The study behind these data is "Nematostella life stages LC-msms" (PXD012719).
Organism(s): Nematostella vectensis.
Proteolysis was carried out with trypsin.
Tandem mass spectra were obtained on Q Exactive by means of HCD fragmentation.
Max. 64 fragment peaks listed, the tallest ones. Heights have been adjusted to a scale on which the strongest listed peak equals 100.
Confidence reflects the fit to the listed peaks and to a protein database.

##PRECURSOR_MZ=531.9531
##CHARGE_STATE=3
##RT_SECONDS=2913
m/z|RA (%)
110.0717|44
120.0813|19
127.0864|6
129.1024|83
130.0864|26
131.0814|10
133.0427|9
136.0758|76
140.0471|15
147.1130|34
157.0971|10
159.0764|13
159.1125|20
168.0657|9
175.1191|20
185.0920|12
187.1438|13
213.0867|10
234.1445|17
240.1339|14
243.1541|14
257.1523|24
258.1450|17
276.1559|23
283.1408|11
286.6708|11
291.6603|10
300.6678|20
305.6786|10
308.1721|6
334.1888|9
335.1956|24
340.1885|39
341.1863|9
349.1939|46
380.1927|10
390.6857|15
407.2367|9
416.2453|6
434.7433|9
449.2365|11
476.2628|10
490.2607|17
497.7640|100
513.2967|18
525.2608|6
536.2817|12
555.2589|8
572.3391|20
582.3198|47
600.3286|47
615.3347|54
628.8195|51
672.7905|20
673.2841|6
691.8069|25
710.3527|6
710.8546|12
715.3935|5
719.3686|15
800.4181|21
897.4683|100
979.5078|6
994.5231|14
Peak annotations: 147.1130 y1, 276.1559 y2, 615.3347 y5, 308.1721 y5^2, 800.4181 y7, 897.4683 y8, 449.2365 y8^2, 994.5231 y9, 497.7640 y9^2, 719.3686 y13^2, 416.2453 b3, 513.2967 b4, 257.1523 b4^2, 600.3286 b5, 300.6678 b5^2, 349.1939 b6^2, 979.5078 b9, 490.2607 b9^2, 129.1024 y1-H2O, 130.0864 y1-NH3, 258.1450 y2-H2O, 710.8546 y13-NH3^2, 582.3198 b5-H2O, 291.6603 b5-H2O^2, 340.1885 b6-H2O^2, 157.0971 internal PS-CO, 185.0920 internal PS, 283.1408 internal PGQ, 380.1927 internal PPGQ
Best match: RKMPSPPGQPLEEK
Confidence in the match: confident
Mods: none
Chemical formula: C69H116N20O21S
Precursor error: +1.9 ppm
Backbone bonds with an ion: 9 of 13
Neutral mass: 1592.837 Da
Order taken from the database: K2-M3, G8-Q9, P10-E12